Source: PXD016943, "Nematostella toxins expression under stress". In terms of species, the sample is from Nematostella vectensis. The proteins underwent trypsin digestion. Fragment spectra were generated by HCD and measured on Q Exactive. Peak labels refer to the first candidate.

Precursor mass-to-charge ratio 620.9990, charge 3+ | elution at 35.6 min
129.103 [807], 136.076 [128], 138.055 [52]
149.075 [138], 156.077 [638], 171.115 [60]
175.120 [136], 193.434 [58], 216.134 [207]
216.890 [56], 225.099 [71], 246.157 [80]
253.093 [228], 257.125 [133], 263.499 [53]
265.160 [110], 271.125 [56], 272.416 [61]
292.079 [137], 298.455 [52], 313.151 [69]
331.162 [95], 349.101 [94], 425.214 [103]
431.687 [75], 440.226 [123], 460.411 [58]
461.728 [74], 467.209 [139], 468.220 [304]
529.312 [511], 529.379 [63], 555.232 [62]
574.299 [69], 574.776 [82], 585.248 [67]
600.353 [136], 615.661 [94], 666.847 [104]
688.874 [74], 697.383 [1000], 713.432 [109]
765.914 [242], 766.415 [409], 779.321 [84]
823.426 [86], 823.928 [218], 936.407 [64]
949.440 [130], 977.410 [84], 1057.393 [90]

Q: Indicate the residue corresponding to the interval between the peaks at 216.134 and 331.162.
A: The spacing of 115.028 matches aspartate (D), whose residue mass is 115.027.

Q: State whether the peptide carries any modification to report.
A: None.

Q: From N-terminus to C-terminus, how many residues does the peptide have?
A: 17 residues in total.

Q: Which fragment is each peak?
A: 697.383 -> y13^2+, 529.312 -> y5, 766.415 -> y14^2+ isotope, 468.220 -> b4, 765.914 -> y14^2+, 253.093 -> int. DH, 216.134 -> b2, 175.120 -> y1, 600.353 -> y6, 440.226 -> a4, 265.160 -> y5^2+, 713.432 -> y7, 666.847 -> b12^2+, 331.162 -> b3, 823.426 -> y15^2+, 574.776 -> b10^2+, 688.874 -> y13-NH3^2+, 461.728 -> b8^2+, 225.099 -> int. DH-CO, 313.151 -> b3-H2O, 171.115 -> int. GI

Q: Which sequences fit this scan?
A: SKDHPSRNPELAPGISR (prob. 99%)

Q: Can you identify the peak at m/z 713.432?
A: m/z 713.432 is y7: the last 7 residues (LAPGISR), charge 1+.